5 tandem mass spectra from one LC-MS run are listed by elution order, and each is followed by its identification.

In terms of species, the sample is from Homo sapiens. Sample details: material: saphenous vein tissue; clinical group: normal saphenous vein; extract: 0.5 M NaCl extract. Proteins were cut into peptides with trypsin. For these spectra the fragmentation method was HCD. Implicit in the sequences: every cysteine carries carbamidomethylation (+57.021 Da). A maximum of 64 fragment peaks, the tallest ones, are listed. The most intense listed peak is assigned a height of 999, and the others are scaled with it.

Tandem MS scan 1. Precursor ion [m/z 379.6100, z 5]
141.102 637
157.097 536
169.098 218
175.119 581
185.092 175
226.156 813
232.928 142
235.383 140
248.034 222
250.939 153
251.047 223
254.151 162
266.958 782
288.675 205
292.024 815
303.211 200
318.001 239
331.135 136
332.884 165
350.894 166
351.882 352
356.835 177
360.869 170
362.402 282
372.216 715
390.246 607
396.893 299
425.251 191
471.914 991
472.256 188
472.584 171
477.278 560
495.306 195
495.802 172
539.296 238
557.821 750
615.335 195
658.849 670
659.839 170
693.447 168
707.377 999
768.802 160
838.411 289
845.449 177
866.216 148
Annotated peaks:
175.119 → y1
303.211 → y2
390.246 → y3
477.278 → y4
288.675 → y5^2
845.449 → y8
557.821 → y10^2
372.216 → y10^3
615.335 → y11^2
658.849 → y12^2
707.377 → y13^2
185.092 → b2
659.839 → b13^2
157.097 → a2
141.102 → internal PA-CO
169.098 → internal PA
226.156 → internal PK
Best hit: SPAPKPSDLRPGDVSSKR
ID confidence: almost certain
Intensity explained: 52%
Species: Homo sapiens
Precursor neutral mass: 1893.014 Da

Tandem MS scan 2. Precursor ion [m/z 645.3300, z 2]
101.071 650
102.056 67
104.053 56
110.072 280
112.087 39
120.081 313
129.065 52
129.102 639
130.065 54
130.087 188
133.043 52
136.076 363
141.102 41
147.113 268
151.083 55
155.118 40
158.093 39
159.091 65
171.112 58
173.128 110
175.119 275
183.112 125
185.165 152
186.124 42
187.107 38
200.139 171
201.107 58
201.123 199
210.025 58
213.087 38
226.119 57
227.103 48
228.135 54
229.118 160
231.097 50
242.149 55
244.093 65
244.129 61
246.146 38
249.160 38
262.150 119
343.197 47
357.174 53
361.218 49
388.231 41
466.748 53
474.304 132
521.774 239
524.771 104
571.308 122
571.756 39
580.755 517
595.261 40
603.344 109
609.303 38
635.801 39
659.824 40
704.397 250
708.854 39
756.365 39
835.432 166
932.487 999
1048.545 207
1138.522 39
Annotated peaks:
175.119 → y1
262.150 → y2
361.218 → y3
474.304 → y4
603.344 → y5
704.397 → y6
835.432 → y7
932.487 → y8
466.748 → y8^2
229.118 → b2
357.174 → b3
158.093 → y1-NH3
521.774 → y9-H2O^2
201.123 → a2
101.071 → immonium Q
102.056 → immonium E
104.053 → immonium M
112.087 → immonium R-NH3
Best hit: LDQPMTEIVSR at M+1
ID confidence: highly likely
Intensity explained: 42%
Species: Homo sapiens
Precursor neutral mass: 1288.645 Da (M+1 peak)

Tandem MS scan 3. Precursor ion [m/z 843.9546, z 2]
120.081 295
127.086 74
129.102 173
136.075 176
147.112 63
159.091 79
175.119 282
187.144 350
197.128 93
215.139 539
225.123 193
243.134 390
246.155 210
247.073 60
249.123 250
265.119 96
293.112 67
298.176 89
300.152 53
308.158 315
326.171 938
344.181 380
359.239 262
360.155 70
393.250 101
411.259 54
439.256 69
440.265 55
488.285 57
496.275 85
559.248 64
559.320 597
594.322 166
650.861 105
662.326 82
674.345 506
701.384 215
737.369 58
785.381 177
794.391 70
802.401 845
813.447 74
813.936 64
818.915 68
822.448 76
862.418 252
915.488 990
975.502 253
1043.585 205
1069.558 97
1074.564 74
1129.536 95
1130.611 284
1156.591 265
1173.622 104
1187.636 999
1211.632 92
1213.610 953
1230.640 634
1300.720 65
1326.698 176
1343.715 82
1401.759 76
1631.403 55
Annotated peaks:
175.119 → y1
246.155 → y2
359.239 → y3
488.285 → y4
559.320 → y5
674.345 → y6
802.401 → y7
915.488 → y8
1173.622 → y10
1230.640 → y11
1343.715 → y12
243.134 → b2
344.181 → b3
785.381 → y7-NH3
1069.558 → y9-NH3
1156.591 → y10-NH3
1213.610 → y11-NH3
1326.698 → y12-NH3
225.123 → b2-H2O
326.171 → b3-H2O
439.256 → b4-H2O
496.275 → b5-H2O
215.139 → a2
Best hit: ELTIGSK(+43.01)LQDAEIAR
ID confidence: almost certain
Intensity explained: 60%
Species: Homo sapiens
Precursor neutral mass: 1685.895 Da

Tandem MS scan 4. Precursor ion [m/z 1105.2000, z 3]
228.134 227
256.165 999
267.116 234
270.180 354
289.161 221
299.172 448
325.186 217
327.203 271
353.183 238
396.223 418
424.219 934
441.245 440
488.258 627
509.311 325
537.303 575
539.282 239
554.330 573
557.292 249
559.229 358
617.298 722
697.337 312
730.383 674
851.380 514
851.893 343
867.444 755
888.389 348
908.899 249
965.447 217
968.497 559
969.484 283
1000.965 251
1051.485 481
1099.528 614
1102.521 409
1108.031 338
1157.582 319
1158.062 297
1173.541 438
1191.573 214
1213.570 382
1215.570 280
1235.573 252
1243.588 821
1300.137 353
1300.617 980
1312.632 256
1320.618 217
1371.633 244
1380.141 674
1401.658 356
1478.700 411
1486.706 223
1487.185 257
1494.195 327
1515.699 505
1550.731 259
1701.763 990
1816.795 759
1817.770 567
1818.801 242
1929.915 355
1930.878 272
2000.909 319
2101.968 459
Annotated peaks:
289.161 → y2
488.258 → y4
617.298 → y5
730.383 → y6
867.444 → y7
968.497 → y8
1099.528 → y9
1213.570 → y10
1300.617 → y11
1401.658 → y12
1515.699 → y13
1701.763 → y15
851.380 → y15^2
1816.795 → y16
908.899 → y16^2
965.447 → y17^2
2000.909 → y18
1000.965 → y18^2
2101.968 → y19
1051.485 → y19^2
1108.031 → y20^2
1243.588 → y23^2
1300.137 → y24^2
1380.141 → y25^2
256.165 → b3
327.203 → b4
441.245 → b5
554.330 → b6
1371.633 → y25-NH3^2
424.219 → b5-NH3
537.303 → b6-NH3
697.337 → b7-NH3
228.134 → internal NL
299.172 → internal LAN
Best hit: AALANLCIGDVITAIDGENTSNMTHLEAQNR at M+1
ID confidence: highly likely
Intensity explained: 66%
Species: Homo sapiens
Precursor neutral mass: 3312.578 Da (M+1 peak)

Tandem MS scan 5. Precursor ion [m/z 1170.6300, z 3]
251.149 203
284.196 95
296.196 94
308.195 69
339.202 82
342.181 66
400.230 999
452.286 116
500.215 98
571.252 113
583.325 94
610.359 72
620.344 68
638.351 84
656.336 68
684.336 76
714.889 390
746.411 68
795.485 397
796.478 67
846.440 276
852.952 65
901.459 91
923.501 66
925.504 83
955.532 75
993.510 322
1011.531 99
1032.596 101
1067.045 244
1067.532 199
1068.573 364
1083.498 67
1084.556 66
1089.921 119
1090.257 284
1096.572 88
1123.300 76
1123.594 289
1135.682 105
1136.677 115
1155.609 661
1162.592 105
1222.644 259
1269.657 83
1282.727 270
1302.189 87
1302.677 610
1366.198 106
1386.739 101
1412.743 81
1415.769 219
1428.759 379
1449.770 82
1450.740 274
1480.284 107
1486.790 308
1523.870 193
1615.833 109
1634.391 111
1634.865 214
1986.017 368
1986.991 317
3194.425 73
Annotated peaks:
400.230 → y4
795.485 → y8
1068.573 → y11
1155.609 → y12
1302.677 → y13
1415.769 → y14
1486.790 → y15
1615.833 → y16
901.459 → y17^2
1986.017 → y19
993.510 → y19^2
1067.045 → y20^2
1123.594 → y21^2
1366.198 → y25^2
1480.284 → y27^2
1634.865 → y30^2
339.202 → b4
452.286 → b5
500.215 → internal PSWE
571.252 → internal PSWEA
684.336 → internal PSWEAL
Best hit: AAVPIVN(+0.98)LKDELLFPSWEALFSGSEGPLKPGAR
ID confidence: highly likely
Competing matches: AAVPIVNLKDELLFPSWEALFSGSEGPLKPGAR at M+1 (less likely)
Intensity explained: 51%
Species: Homo sapiens
Precursor neutral mass: 3508.868 Da